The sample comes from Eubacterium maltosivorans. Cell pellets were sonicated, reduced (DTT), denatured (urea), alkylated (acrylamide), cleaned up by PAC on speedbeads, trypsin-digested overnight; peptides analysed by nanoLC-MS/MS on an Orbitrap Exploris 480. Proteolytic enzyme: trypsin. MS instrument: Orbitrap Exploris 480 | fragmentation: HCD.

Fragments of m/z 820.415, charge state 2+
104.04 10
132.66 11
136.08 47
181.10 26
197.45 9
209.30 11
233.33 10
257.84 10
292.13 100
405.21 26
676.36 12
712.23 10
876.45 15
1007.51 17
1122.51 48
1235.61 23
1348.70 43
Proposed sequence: YQLLDMDTETVLAK
Confidence: probable, 90%
Modified residues: none; Formula: C72H118N16O25S; Theoretical neutral mass: 1638.8175 Da; Bond coverage: 5 of 13; Source protein: Acetate kinase (ackA, A0A4P9CFG8); Order not fixed by the main ion series: Y1-Q2, D7-K14
Peak identities:
104.04 10 n/a
132.66 11 n/a
136.08 47 Imm-Y
181.10 26 n/a
197.45 9 n/a
209.30 11 n/a
233.33 10 n/a
257.84 10 n/a
292.13 100 b2
405.21 26 b3
676.36 12 n/a
712.23 10 n/a
876.45 15 y8
1007.51 17 y9
1122.51 48 y10
1235.61 23 y11
1348.70 43 y12